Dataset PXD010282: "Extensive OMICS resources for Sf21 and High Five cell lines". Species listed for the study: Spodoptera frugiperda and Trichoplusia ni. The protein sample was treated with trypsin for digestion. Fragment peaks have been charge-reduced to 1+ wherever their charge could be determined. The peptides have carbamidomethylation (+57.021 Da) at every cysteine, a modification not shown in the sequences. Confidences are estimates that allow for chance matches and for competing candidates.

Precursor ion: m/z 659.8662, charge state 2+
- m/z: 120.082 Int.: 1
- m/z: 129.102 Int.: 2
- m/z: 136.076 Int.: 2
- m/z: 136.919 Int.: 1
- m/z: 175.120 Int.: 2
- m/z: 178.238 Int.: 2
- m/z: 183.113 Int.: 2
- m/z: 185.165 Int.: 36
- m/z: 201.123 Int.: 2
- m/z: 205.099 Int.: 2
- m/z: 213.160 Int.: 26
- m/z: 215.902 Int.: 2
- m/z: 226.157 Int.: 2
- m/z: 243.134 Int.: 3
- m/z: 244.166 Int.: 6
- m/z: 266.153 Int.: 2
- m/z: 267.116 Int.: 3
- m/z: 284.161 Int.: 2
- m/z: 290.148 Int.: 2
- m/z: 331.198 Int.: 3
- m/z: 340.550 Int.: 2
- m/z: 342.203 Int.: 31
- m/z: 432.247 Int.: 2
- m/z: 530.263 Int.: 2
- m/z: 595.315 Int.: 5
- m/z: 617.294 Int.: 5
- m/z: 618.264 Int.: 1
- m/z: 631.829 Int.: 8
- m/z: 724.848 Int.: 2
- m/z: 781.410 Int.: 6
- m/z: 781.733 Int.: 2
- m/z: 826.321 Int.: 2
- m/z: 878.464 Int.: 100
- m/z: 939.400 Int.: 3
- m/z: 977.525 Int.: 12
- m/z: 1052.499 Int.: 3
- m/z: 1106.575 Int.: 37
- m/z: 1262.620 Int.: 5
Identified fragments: 129.102 -> y1-18 | 136.076 -> imm(Y) | 185.165 -> a2 | 213.160 -> b2 | 226.157 -> y2-18 | 243.134 -> int. IE | 244.166 -> y2 | 266.153 -> int. VPS-18 | 284.161 -> int. VPS | 331.198 -> y3 | 342.203 -> b3 | 432.247 -> y4 | 595.315 -> y5 | 781.410 -> y7 | 878.464 -> y8 | 977.525 -> y9 | 1106.575 -> y10
Possible sequences:
#1 VIEVPSVYTSPK	near certain, 99%
Explained intensity: 84%
Backbone bonds with an ion: 8 of 11
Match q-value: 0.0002
Protein: Transcriptional activator Myb isoform X1 (LOC113499714, A0A7E5W619)
Protein positions: 380-391
Taxon: Trichoplusia ni
Residues whose order the peaks leave open: V1-I2, S6-V7, P11-K12